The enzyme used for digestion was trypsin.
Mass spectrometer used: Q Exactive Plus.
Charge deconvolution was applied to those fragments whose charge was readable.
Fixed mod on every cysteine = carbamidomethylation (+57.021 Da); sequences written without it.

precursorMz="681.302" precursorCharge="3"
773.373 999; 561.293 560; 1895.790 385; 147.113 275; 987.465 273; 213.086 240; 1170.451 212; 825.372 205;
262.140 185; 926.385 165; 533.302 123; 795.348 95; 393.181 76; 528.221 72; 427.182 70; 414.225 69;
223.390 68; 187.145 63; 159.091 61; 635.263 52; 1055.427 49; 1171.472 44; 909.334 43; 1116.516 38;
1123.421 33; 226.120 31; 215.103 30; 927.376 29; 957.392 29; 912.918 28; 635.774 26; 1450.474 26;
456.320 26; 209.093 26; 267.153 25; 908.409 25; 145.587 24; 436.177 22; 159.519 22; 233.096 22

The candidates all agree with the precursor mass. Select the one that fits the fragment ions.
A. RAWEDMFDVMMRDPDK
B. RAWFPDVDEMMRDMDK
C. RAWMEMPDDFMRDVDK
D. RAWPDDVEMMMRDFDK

Candidate B.

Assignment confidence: almost certain
Labelled peaks: y1+ = 147.113; y2+ = 262.140; y3+ = 393.181; y6+ = 795.348; y7+ = 926.385; y8+ = 1055.427; y8++ = 528.221; y9+ = 1170.451; y10++ = 635.263; b3+ = 414.225; b4+ = 561.293; b6+ = 773.373; b8+ = 987.465; b9+ = 1116.516; b13++ = 825.372; b15+ = 1895.790; a4+ = 533.302; int PD = 213.086; int DV = 215.103; int PDVD = 427.182; Imm-W = 159.091